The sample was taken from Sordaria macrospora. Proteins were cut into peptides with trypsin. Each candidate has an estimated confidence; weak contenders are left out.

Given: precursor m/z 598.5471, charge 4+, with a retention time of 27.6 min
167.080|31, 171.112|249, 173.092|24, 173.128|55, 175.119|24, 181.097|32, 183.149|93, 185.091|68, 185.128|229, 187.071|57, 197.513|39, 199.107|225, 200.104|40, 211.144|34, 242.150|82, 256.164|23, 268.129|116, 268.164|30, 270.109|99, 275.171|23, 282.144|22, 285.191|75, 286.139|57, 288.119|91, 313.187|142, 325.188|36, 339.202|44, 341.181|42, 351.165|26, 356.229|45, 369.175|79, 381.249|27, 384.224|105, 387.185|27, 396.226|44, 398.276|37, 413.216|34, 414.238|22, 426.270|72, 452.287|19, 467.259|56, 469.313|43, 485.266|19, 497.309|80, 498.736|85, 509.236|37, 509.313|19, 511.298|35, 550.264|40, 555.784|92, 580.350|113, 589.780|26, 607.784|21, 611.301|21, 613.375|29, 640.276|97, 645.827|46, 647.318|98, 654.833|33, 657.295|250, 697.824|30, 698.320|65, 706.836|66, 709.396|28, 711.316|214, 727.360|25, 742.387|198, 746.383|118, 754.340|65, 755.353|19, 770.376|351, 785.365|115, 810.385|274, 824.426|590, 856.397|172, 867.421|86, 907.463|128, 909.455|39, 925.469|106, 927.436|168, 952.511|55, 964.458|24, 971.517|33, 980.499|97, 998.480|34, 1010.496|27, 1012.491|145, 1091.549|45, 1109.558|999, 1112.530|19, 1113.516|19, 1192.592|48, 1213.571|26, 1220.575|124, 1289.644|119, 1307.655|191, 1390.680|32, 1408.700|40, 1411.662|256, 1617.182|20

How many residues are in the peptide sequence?
It has 23 residues.

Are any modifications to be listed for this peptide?
None to report.

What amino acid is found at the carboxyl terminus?
Arginine, written R.

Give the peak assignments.
175.119 -> y1; 286.139 -> y8^3; 325.188 -> NIP internal; 640.276 -> b6-17; 657.295 -> b6; 697.824 -> y14-17^2; 698.320 -> y6; 742.387 -> a7; 770.376 -> b7; 785.365 -> y7; 856.397 -> y8; 867.421 -> b8; 927.436 -> y9; 980.499 -> b9; 998.480 -> y10; 1112.530 -> y11; 1213.571 -> y12; 1411.662 -> y14

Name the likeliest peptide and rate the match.
1. SDRPSNIPIPTTNAAASTNHGNR, probability 99%

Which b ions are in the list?
b6, b7, b8 and b9.

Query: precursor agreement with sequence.
Against the calculated m/z of 598.5495, the error is -3.9 ppm.

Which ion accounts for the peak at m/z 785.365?
mz=785.365; ion=y7; description=the last 7 residues (STNHGNR), charge 1+